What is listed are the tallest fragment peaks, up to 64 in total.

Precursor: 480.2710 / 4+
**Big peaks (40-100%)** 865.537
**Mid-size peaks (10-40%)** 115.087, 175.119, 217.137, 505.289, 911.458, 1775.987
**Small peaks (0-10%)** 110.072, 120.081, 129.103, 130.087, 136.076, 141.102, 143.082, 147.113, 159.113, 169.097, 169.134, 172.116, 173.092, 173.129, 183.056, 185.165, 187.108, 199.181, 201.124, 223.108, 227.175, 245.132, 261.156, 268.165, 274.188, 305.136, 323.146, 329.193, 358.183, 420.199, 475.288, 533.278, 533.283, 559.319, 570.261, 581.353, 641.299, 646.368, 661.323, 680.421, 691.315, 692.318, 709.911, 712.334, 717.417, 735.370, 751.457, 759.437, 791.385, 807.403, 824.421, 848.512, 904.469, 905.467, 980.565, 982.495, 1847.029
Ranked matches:
1. AASNRPDIIDPAVLRPGR	fairly confident
PTMs: none | Elemental formula: C82H140N28O25 | Monoisotopic mass: 1917.0544 Da | Matched intensity: 47% | Bonds covered: 8 of 17 | Neutral mass: 1917.055 Da | Cleavage: one end was not made by the enzyme
Fragment assignments: 115.087 a_2, 141.102 int PA-CO, 143.082 b_2, 169.097 int PA, 175.119 y_1, 199.181 int II-CO, 227.175 int II, 268.165 int PAV, 329.193 y_3, 358.183 int SNR, 581.353 y_5-NH3, 680.421 y_6-NH3, 709.911 y_13^2, 712.334 b_7, 751.457 y_7-NH3, 848.512 y_8-NH3, 865.537 y_8, 980.565 y_9, 1775.987 y_16, 1847.029 y_17

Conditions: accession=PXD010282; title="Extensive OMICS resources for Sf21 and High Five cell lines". Organisms in this study: Spodoptera frugiperda and Trichoplusia ni. Experimental condition: strain: Sf21; material: cells; extract: tryptic peptides, high pH reversed-phase prefractionated; method: MaxQuant Andromeda peak list, HCD FTMS. Peptides were produced with trypsin as the protease. Peaks come from MaxQuant's processed lists, in which most multiply charged fragments are given as 1+.